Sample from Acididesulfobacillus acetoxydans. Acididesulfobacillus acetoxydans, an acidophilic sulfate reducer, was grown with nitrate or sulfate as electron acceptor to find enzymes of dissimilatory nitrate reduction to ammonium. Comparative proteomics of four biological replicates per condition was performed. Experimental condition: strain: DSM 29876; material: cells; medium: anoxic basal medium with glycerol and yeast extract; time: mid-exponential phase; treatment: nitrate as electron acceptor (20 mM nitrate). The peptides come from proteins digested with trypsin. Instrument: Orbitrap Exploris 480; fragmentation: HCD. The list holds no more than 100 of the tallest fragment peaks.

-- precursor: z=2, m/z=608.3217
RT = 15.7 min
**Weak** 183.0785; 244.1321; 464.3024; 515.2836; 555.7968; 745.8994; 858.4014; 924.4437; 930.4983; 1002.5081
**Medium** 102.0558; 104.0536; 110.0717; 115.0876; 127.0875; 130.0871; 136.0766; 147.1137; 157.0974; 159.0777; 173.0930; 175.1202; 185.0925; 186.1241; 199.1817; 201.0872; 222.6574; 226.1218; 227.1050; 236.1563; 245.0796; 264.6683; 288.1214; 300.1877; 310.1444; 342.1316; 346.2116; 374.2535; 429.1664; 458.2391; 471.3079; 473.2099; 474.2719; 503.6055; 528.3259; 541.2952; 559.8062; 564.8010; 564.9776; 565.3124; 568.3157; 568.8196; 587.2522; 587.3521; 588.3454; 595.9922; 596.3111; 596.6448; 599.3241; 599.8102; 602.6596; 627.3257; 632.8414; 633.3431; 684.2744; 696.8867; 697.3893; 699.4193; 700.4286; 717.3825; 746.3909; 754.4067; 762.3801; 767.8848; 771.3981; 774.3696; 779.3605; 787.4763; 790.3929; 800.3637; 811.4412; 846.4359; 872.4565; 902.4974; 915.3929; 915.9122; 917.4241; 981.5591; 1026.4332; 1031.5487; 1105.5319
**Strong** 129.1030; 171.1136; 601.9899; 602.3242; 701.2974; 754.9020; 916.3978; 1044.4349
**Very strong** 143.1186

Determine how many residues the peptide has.
11 residues.

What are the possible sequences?
SPEDSLIQAQK
Assignment confidence: 0.99

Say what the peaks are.
147.11 is y1 +K, 346.21 is y3 +AQ, 474.27 is y4 +Q, 587.35 is y5 +I, 700.43 is y6 +L, 787.48 is y7 +S, 902.50 is y8 +D, 1031.55 is y9 +E, 564.80 is y10++ +P, 185.09 is b2 +SP, 429.17 is b4 +ED, 129.10 is y1-H2O, 130.09 is y1-NH3, 555.80 is y10-H2O++, 924.44 is b9-NH3, 157.10 is a2, 599.32 is parent-H2O++, 599.81 is parent-NH3++, 102.06 is imm(E)

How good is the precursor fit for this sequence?
The deviation from the calculated m/z of 608.3144 is +12.0 ppm.

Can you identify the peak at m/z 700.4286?
mz=700.4286; ion=y6; description=the last 6 residues (LIQAQK), charge 1+

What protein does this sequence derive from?
Cyclopropane-fatty-acyl-phospholipid synthase (DEACI_1474, A0A8S0VX35), residues 142 to 152.